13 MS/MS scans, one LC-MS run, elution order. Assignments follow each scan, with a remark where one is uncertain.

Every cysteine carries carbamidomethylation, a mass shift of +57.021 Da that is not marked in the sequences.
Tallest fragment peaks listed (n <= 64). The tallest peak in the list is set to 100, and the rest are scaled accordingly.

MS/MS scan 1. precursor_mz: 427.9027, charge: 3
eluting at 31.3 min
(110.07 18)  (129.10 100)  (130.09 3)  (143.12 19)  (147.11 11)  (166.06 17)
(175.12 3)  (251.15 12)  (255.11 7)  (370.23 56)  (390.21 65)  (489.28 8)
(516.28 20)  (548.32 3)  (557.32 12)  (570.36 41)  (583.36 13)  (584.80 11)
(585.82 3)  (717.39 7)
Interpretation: IHDAKDLEGRK
Estimated probability: 0.99
Could also be: none found
Mods: none; Calculated mass: 1280.6837 Da; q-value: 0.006; Protein: Amino acid ABC transporter, periplasmic amino acid-binding protein (PP_0657, Q88Q41)
Peaks accounted for: 147.11 y1; 489.28 y4; 717.39 y6; 516.28 y9(2+); 584.80 y10(2+); 390.21 y10(3+); 251.15 b2; 129.10 y1-H2O; 130.09 y1-NH3; 110.07 H immonium

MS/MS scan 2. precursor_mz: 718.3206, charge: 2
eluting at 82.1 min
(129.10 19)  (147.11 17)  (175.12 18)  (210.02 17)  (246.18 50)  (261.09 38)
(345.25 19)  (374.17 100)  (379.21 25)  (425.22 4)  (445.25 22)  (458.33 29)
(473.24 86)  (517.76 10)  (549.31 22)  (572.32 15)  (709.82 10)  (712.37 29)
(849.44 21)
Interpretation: DNGDGQHYAVGFR
Estimated probability: 0.99
Could also be: none found
Mods: none; Calculated mass: 1434.6276 Da; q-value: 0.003; Protein: DUF1513 domain-containing protein (PP_0908, Q88PE2)
Peaks accounted for: 175.12 y1; 379.21 y3; 549.31 y5; 712.37 y6; 849.44 y7; 425.22 y7(2+); 517.76 y9(2+)

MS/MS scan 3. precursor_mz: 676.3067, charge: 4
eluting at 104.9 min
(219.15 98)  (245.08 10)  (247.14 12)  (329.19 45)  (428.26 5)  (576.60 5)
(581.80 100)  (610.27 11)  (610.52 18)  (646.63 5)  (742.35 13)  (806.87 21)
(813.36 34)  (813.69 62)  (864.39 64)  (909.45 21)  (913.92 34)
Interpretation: FVQEDEQVDEGEQRDDFAHVPGR
Estimated probability: 0.90
Could also be: none found
Mods: none; Calculated mass: 2701.2005 Da; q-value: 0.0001; Protein: Methionine import ATP-binding protein MetN 1 (metN1, Q88RL5)
Peaks accounted for: 329.19 y3; 428.26 y4; 742.35 y13(2+); 806.87 y14(2+); 864.39 y15(2+); 576.60 y15(3+); 913.92 y16(2+); 247.14 b2; 219.15 a2; 245.08 int. ED

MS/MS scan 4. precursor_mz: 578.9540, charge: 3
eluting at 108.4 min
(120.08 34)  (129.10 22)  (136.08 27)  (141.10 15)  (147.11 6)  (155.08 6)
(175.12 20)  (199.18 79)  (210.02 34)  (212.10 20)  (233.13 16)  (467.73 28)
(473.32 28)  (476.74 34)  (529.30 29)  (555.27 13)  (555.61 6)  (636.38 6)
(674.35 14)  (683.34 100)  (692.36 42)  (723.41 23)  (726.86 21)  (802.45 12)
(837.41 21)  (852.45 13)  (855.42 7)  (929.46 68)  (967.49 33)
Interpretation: APNSPGMLDESYGLKR
Estimated probability: 0.99
Could also be: none found
Mods: none; Calculated mass: 1733.8407 Da; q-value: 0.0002; Protein: Z-ring associated protein G (PP_1309, Q88NA3)
Peaks accounted for: 175.12 y1; 473.32 y4; 636.38 y5; 723.41 y6; 852.45 y7; 967.49 y8; 683.34 y12(2+); 726.86 y13(2+); 555.27 y15(3+); 674.35 y12-H2O(2+); 141.10 a2; 136.08 Y immonium

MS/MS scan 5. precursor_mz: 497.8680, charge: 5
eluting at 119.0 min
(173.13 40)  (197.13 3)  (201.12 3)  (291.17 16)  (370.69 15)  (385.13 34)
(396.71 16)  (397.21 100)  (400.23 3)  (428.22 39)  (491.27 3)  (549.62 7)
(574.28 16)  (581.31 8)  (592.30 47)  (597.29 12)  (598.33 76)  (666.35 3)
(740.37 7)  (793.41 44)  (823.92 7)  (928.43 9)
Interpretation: ARAELGLGASDLFKKPEQPADSGK
Estimated probability: 0.90
Could also be: none found
Mods: none; Calculated mass: 2484.2973 Da; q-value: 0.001; Protein: Aconitate hydratase B (acnB, Q88KF1)
Peaks accounted for: 291.17 y3; 574.28 y6; 928.43 y9; 666.35 y12(2+); 823.92 y15(2+); 549.62 y15(3+); 592.30 y17(3+); 428.22 b4; 598.33 b6

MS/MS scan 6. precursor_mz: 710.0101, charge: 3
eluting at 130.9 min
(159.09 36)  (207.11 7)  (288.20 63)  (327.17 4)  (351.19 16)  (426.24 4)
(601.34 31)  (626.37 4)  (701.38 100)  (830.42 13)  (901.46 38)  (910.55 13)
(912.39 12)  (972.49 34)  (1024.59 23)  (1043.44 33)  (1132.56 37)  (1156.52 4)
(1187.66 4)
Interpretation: WYAEHGPAMLAAEPTQVEK
Estimated probability: 0.90
Could also be: none found
Mods: none; Calculated mass: 2127.0095 Da; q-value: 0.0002; Protein: NAD+-dependent succinate semialdehyde dehydrogenase (sad-II, Q88I50)
Peaks accounted for: 701.38 y6; 351.19 y6(2+); 830.42 y7; 901.46 y8; 972.49 y9; 912.39 b8; 1043.44 b9; 1156.52 b10; 327.17 int. PTQ; 159.09 W immonium

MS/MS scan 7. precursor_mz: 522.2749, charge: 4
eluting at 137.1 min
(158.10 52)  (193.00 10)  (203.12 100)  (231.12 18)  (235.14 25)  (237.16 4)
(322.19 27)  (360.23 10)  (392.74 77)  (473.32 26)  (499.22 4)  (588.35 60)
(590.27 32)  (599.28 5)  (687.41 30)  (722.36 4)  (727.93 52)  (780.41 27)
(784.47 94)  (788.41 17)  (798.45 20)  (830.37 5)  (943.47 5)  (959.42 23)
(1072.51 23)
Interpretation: MVEMLNRGEELPVDLKGR
Estimated probability: 0.90
Could also be: none found
Mods: none; Calculated mass: 2085.0711 Da; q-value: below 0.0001; Protein: Fumarate hydratase class I (PP_0897, Q88PF3)
Peaks accounted for: 360.23 y3; 473.32 y4; 237.16 y4(2+); 588.35 y5; 687.41 y6; 784.47 y7; 392.74 y7(2+); 798.45 y14(2+); 231.12 b2; 203.12 a2

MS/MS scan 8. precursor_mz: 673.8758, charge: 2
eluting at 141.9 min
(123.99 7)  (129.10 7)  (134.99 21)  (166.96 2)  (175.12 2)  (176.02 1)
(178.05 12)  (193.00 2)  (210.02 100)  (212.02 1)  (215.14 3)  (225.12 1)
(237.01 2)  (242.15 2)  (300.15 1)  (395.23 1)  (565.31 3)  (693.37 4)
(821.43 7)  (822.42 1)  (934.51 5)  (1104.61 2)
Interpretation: ELGLLQQGYVAR
Estimated probability: 0.99
Could also be: none found
Mods: none; Calculated mass: 1345.7354 Da; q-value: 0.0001; Protein: Uncharacterized protein (PP_3977, Q88FV1)
Peaks accounted for: 175.12 y1; 565.31 y5; 693.37 y6; 821.43 y7; 934.51 y8; 1104.61 y10; 300.15 b3; 225.12 b2-H2O; 395.23 b4-H2O; 215.14 a2

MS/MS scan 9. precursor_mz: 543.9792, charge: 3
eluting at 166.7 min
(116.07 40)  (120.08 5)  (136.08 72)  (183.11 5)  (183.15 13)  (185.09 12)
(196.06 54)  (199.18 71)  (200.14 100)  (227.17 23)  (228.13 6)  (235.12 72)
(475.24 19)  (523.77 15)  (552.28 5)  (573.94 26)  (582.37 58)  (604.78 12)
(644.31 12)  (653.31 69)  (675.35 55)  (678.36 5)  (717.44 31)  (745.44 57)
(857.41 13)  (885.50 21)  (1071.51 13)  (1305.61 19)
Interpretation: RLLAAGYPLTVWNR
Estimated probability: 0.90
Could also be: none found
Mods: none; Calculated mass: 1628.9151 Da; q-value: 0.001; Protein: 3-hydroxyisobutyrate dehydrogenase family protein (PP_1143, Q88NR2)
Peaks accounted for: 475.24 y3; 675.35 y5; 885.50 y7; 582.37 b6; 745.44 b7; 717.44 a7; 136.08 Y immonium

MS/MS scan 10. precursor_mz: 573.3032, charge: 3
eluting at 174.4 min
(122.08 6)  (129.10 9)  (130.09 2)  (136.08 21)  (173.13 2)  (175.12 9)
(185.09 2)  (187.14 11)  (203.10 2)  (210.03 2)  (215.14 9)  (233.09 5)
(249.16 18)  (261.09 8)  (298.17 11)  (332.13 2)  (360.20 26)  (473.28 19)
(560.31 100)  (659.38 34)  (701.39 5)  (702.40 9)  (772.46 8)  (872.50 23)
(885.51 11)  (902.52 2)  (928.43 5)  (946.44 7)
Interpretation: TTLLTDDGELVSLANR
Estimated probability: 0.90
Could also be: none found
Mods: none; Calculated mass: 1716.8894 Da; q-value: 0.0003; Protein: Small-conductance mechanosensitive channel (cmpX, Q88L48)
Peaks accounted for: 175.12 y1; 360.20 y3; 473.28 y4; 560.31 y5; 659.38 y6; 772.46 y7; 203.10 b2; 946.44 b9; 185.09 b2-H2O; 298.17 b3-H2O; 928.43 b9-H2O; 187.14 int. TL-CO; 215.14 int. TL

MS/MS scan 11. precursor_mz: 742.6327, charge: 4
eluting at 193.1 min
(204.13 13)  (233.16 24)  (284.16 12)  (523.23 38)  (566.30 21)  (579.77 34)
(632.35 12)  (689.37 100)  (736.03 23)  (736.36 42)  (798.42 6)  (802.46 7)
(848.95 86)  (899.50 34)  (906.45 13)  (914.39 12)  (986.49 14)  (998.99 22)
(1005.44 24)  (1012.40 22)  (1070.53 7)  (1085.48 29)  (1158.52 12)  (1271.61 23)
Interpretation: GHKAQMNYDLIPSVIYTHPEIAWVGK
Estimated probability: 0.60
Could also be: none found
Peaks accounted for: 204.13 y2; 802.46 y7; 899.50 y8; 848.95 y15(2+); 566.30 y15(3+); 523.23 b9(2+); 1158.52 b10; 579.77 b10(2+); 1271.61 b11; 284.16 int. PSV

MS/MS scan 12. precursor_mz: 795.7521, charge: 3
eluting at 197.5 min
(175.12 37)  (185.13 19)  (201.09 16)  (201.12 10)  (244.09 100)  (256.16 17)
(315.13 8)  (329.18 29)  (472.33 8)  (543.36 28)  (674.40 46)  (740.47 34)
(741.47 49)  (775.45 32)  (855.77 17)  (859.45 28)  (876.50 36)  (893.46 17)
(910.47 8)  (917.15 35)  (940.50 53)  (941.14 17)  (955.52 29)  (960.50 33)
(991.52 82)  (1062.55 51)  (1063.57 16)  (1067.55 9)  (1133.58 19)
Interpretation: EAIQSLKNAPEAAADTTMAALLR
Estimated probability: 0.99
Could also be: none found
Mods: none; Calculated mass: 2384.2370 Da; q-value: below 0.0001; Protein: 30S ribosomal protein S1 (rpsA, Q88M03)
Peaks accounted for: 175.12 y1; 472.33 y4; 543.36 y5; 674.40 y6; 775.45 y7; 876.50 y8; 991.52 y9; 1062.55 y10; 1133.58 y11; 201.09 b2; 955.52 b9; 185.13 int. AI; 201.12 int. SL; 256.16 int. AAL; 329.18 int. IQS

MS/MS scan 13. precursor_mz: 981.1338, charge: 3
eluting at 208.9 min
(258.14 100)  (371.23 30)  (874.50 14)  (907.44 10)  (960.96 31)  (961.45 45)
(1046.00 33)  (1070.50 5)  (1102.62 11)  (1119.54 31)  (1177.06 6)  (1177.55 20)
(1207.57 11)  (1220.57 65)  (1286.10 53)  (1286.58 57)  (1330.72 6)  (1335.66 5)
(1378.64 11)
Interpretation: SVALMSDFGIGANIDDKHYFGVNWER
Estimated probability: 0.90
Could also be: none found
Mods: none; Calculated mass: 2940.3865 Da; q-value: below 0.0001; Protein: Proline--tRNA ligase (proS, Q88NK2)
Peaks accounted for: 907.44 y7; 1070.50 y8; 1207.57 y9; 1335.66 y10; 960.96 y16(2+); 1046.00 y18(2+); 1119.54 y19(2+); 1177.06 y20(2+); 1220.57 y21(2+); 1286.10 y22(2+); 258.14 b3; 371.23 b4; 961.45 y16(2+)+i

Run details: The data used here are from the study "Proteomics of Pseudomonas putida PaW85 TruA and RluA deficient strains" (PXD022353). Species sampled: Pseudomonas putida KT2440. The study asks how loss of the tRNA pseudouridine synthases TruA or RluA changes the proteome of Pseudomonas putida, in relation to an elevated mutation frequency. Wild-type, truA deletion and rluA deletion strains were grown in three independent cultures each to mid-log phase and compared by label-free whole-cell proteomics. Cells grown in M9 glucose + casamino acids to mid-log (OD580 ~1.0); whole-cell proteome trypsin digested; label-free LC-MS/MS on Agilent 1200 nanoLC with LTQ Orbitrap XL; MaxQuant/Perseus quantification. Experimental condition: strain: PaW85 (KT2440 isogenic); material: whole cells; genotype: wild type; medium: M9 glucose + casamino acids; time: mid-log phase. The digest was prepared with trypsin. Spectra from LTQ Orbitrap XL.